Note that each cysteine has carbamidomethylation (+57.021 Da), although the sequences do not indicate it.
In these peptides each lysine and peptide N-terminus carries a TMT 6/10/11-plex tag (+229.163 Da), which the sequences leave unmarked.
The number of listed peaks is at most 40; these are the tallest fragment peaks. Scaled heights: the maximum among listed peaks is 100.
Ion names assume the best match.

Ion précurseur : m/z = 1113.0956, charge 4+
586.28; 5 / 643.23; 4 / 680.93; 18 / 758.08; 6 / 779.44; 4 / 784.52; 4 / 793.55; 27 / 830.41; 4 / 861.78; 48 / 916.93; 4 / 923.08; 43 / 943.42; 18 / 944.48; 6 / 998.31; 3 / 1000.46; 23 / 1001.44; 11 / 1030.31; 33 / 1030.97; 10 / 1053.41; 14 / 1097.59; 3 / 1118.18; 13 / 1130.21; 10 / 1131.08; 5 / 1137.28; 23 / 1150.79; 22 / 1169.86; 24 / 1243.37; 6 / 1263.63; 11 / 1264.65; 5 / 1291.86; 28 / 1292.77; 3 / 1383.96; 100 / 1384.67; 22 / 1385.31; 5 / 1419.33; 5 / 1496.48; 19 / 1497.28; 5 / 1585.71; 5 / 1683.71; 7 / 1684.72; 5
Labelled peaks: nothing assigned
Possible identities: none found
Observed mass: 4448.353 Da

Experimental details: Origin (species): Homo sapiens. Conditions of this sample: material: liver biopsy; clinical group: chronic hepatitis C virus infection; treatment: before and after direct-acting antiviral therapy mixed in TMT plex. Mass spectrometer: Orbitrap Fusion. Fragment masses are of low resolution, good to about 0.5 m/z.